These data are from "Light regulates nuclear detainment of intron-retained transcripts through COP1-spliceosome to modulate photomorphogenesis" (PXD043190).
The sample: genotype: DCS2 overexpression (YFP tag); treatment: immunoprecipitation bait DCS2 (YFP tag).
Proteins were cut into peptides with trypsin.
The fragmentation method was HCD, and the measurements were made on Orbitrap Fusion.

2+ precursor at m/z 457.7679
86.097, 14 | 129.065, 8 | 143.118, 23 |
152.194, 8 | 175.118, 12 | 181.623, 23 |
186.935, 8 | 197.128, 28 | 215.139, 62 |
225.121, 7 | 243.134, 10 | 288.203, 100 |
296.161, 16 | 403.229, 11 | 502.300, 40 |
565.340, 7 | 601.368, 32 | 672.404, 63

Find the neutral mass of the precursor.
913.521 Da, which is the difference m/z − 1.00728 multiplied by 2.

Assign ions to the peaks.
86.097,imm L/I
175.118,y1
215.139,a2
225.121,b2-H2O
243.134,b2
288.203,y2
296.161,b3-H2O
403.229,y3
502.300,y4
601.368,y5
672.404,y6

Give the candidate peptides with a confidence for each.
EIAVVDLR (prob. 99%)

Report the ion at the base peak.
mz=288.203; ion=y2; description=the last 2 residues (LR), charge 1+

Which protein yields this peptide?
Conserved oligomeric Golgi complex subunit 7 (COG7, Q9FGN0), residues 420 to 427 (other genes whose proteins hold it: 1).

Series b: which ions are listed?
b2.